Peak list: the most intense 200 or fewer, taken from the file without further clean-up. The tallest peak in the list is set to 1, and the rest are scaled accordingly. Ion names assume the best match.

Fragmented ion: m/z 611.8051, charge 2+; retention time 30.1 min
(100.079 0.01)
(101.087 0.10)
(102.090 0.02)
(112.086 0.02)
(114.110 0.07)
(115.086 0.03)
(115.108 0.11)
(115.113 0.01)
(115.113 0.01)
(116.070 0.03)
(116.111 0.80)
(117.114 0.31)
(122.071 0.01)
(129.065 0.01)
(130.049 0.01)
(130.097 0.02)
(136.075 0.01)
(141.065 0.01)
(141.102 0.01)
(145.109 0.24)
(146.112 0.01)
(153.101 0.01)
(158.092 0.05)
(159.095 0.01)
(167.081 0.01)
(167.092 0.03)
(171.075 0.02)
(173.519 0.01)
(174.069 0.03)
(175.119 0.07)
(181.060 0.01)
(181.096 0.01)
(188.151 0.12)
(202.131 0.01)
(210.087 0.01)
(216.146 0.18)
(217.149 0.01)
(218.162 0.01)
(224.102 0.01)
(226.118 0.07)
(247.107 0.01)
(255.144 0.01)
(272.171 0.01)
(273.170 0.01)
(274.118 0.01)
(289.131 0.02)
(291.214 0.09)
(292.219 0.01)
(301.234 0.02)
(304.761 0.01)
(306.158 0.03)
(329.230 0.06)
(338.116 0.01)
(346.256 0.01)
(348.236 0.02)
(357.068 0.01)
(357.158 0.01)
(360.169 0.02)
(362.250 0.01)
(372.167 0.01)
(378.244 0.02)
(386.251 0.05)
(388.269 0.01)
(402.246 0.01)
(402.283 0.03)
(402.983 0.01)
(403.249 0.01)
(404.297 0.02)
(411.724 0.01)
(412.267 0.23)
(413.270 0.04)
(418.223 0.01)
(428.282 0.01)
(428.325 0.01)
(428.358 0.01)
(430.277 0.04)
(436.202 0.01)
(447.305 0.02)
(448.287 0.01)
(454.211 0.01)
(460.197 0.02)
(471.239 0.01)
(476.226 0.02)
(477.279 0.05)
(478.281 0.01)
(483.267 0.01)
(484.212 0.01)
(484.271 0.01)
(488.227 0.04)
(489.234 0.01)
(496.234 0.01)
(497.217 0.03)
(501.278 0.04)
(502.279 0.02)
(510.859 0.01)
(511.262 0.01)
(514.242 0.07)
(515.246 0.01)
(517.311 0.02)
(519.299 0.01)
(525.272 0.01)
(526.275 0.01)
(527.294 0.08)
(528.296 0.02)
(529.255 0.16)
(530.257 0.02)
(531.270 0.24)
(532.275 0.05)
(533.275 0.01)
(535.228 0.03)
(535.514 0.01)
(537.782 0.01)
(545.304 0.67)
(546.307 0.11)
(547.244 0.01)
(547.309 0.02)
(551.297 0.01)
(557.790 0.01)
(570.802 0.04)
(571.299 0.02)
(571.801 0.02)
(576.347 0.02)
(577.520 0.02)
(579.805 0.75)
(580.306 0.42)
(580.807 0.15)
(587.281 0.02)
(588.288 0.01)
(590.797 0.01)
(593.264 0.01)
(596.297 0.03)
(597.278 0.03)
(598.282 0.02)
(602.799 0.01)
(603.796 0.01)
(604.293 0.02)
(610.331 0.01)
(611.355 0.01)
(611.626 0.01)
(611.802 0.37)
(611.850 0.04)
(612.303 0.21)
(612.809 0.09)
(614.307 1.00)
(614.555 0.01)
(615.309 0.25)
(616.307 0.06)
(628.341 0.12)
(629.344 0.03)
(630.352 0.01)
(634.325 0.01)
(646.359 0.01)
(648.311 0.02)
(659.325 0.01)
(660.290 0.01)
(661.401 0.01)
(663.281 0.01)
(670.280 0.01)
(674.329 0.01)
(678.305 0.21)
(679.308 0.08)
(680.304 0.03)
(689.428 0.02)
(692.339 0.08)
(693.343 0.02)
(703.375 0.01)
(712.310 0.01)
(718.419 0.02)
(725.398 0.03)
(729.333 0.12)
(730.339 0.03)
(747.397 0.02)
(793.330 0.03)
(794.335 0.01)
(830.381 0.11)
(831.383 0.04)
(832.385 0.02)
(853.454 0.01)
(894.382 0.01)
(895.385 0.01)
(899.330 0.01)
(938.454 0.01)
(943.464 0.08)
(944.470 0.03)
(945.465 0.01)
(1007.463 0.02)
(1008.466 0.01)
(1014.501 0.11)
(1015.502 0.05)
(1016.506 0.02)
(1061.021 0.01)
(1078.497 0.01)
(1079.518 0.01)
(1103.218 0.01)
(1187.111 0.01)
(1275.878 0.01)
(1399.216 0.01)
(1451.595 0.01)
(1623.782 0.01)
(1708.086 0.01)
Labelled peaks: y1 +R = 175.119, y2 +M = 306.158, y4 +PQ = 531.270, y5 +M[Oxidation] = 678.305, y6 +D = 793.330, y7 +T = 894.382, y8 +L = 1007.463, b1 +[iTRAQ4plex]-A = 216.146, b2 +L = 329.230, b3 +T = 430.277, b4 +D = 545.304, b5 +M[Oxidation] = 692.339, y1-NH3 = 158.092, y2-NH3 = 289.131, y4-NH3 = 514.242, y5-CH4SO = 614.307, y6-CH4SO = 729.333, y7-CH4SO = 830.381, y8-CH4SO = 943.464, b3-H2O = 412.267, b4-H2O = 527.294, b5-CH4SO = 628.341, b5-H2O = 674.329, b6-CH4SO = 725.398, b7-CH4SO = 853.454, a1 = 188.151, a2 = 301.234, a3 = 402.283, a4 = 517.311, precursor-CH4SO++ = 579.805, precursor-H2O++ = 602.799, precursor++ = 611.802, internal PQM = 357.158, immonium R-NH3 = 112.086, cleaved tag = 145.109, reporter ion = 114.110, reporter ion = 115.108, reporter ion = 115.113, reporter ion = 115.113, reporter ion = 116.111, reporter ion = 117.114, cleaved tag iso1 = 146.112, y1-NH3 iso1 = 159.095, b1 iso1 = 217.149, b3-H2O iso1 = 413.270, y4-NH3 iso1 = 515.246, b4-H2O iso1 = 528.296, y4 iso1 = 532.275, y4 iso2 = 533.275, b4 iso1 = 546.307, b4 iso2 = 547.309, precursor-CH4SO++ iso1 = 580.306, precursor-CH4SO++ iso2 = 580.807, precursor++ iso1 = 612.303, precursor++ iso2 = 612.809, y5-CH4SO iso1 = 615.309, y5-CH4SO iso2 = 616.307, b5-CH4SO iso1 = 629.344, b5-CH4SO iso2 = 630.352, y5 iso1 = 679.308, b5 iso1 = 693.343, y6-CH4SO iso1 = 730.339, y6 iso1 = 794.335, y7-CH4SO iso1 = 831.383, y7-CH4SO iso2 = 832.385, y7 iso1 = 895.385, y8-CH4SO iso1 = 944.470, y8-CH4SO iso2 = 945.465, y8 iso1 = 1008.466
Match: [iTRAQ4plex]-ALTDM[Oxidation]PQMR (almost certain, 99%)
Calculated monoisotopic mass: 1221.5968 Da
Intensity explained: 77%
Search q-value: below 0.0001
Protein: Fibrinogen alpha chain (FGA, P02671)
Protein's organism: Homo sapiens
Observed mass: 1221.596 Da
Order not shown by the fragments: P6-Q7

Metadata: The sample was taken from Homo sapiens. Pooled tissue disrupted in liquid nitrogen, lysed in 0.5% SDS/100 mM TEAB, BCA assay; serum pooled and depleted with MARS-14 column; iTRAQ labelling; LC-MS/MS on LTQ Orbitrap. Sample conditions: material: brain vessel tissue; groups in itraq mix: control and three intracranial aneurysm subgroups (pooled). The enzyme used for digestion was trypsin. Mass spectrometer: LTQ Orbitrap. Fragmentation method: HCD.